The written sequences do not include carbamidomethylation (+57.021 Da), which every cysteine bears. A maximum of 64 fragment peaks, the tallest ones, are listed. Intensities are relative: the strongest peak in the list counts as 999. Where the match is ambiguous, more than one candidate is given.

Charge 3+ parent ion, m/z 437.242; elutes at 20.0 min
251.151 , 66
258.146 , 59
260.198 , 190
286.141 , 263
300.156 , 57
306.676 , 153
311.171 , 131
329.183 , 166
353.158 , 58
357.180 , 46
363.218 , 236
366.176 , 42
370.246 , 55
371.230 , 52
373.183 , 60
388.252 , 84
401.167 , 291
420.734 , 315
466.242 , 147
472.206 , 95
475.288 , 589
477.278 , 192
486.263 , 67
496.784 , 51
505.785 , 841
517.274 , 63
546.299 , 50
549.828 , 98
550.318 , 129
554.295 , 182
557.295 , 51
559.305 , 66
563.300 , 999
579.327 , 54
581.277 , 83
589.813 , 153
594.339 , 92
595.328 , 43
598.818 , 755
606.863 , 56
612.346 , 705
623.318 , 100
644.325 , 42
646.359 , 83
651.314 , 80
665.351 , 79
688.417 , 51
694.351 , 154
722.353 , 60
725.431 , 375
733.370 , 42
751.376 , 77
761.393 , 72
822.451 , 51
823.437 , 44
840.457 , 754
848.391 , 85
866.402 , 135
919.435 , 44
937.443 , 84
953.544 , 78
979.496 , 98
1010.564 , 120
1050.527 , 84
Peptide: LADGLDLHSQIK
Match probability: 0.99
Molecular formula: C57H96N16O19; Calculated monoisotopic mass: 1308.7038 Da; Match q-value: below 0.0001; Source protein: Dps family protein (MXAN_1562, Q1DC09); Residues: 24-35; Order taken from the database: I11-K12
Identified fragments: y10++ = 563.300, y9++ = 505.785, y11++ = 598.818, y7 = 840.457, y5 = 612.346, y4 = 475.288, y6 = 725.431, y7++ = 420.734, internal-DGLD = 401.167, internal-DGL = 286.141, y6++ = 363.218, y8++ = 477.278, y2 = 260.198, y10-H2O++ = 554.295, a4 = 329.183, y5++ = 306.676, y11-H2O++ = 589.813, internal-LHSQ = 466.242, y9 = 1010.564, y5-H2O = 594.339, y3 = 388.252, b10 = 1050.527, y8 = 953.544, internal-LH = 251.151, internal-HSQ = 353.158, b3 = 300.156, y3-H2O = 370.246, y3-NH3 = 371.230, y9-H2O++ = 496.784, y7-H2O = 822.451, b4 = 357.180, y7-NH3 = 823.437, y5-NH3 = 595.328, internal-DLH = 366.176

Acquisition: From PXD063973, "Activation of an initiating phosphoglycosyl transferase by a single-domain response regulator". In terms of species, the sample is from Myxococcus xanthus DK 1622. The sample: strain: DK1622 background; material: cells. enzyme=trypsin. Instrument: Orbitrap Exploris 480 (fragmentation by HCD).